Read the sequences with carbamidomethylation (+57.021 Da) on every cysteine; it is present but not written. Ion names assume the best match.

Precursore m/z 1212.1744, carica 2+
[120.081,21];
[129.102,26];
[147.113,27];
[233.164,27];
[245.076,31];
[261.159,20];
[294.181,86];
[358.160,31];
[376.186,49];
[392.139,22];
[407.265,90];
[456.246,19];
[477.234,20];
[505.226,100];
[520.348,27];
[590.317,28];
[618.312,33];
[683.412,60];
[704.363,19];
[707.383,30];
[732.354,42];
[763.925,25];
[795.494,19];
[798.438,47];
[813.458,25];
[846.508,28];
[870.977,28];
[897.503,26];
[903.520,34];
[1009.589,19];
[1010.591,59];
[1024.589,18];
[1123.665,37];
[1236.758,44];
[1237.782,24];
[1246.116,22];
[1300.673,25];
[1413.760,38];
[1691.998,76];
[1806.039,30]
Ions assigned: 147.113 -> y1; 294.181 -> y2; 407.265 -> y3; 520.348 -> y4; 683.412 -> y5; 798.438 -> y6; 897.503 -> y7; 1010.591 -> y8; 1123.665 -> y9; 1236.758 -> y10; 1691.998 -> y14; 846.508 -> y14++; 1806.039 -> y15; 903.520 -> y15++; 1024.589 -> y17++; 261.159 -> b2; 376.186 -> b3; 505.226 -> b4; 618.312 -> b5; 732.354 -> b6; 1300.673 -> b11; 1413.760 -> b12; 707.383 -> b12++; 763.925 -> b13++; 813.458 -> b14++; 870.977 -> b15++; 129.102 -> y1-H2O; 233.164 -> a2; 477.234 -> a4; 590.317 -> a5; 704.363 -> a6; 245.076 -> internal DE; 358.160 -> internal DEI; 456.246 -> internal PETK; 120.081 -> immonium F
Call: LFDEINPETKLILVDYILFK
Probability: 99%
Could also be: none
Monoisotopic mass: 2422.3400 Da | Error: -2.4 ppm | Backbone bonds with an ion: 15 of 19 | Species: Homo sapiens | Precursor neutral mass: 2422.334 Da

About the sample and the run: Species: Homo sapiens. Peptides were generated by digestion with trypsin. Spectra were acquired by HCD fragmentation.